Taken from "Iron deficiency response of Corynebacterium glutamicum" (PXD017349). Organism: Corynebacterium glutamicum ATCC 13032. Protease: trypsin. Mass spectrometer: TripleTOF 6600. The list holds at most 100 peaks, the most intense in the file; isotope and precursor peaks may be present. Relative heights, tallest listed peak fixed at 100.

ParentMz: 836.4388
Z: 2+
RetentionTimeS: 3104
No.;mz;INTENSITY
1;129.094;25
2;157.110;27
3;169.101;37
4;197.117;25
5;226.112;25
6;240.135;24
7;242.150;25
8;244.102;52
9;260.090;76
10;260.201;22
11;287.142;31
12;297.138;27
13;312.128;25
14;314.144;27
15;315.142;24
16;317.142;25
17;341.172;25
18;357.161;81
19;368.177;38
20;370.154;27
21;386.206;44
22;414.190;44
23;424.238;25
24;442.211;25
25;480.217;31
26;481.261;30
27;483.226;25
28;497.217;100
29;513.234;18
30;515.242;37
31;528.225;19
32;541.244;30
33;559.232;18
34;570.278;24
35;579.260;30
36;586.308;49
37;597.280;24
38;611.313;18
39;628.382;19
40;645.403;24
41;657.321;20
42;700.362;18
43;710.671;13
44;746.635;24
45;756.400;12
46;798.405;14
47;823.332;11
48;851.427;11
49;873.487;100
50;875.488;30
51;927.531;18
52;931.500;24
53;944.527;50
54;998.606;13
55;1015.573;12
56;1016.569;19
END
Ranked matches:
1. AGVSGDAVAAPMQGTVIK, probability 0.90
Mods: none
Error: -1.9 ppm
Share of listed intensity explained: 15%
Protein: Biotin-dependent acyl-coenzyme A carboxylase alpha3 subunit (Cgl0700, Q79VI2)
Residues: 518-535
Observed mass: 1670.863 Da
Order taken from the database: A1-V8, P11-M12, Q13-V16, I17-K18
Peak labels: y2+ at 260.20, y6-NH3+ at 628.38, y6+ at 645.40, b8+ at 657.32, y8+ at 873.49, y9+ at 944.53, y10+ at 1015.57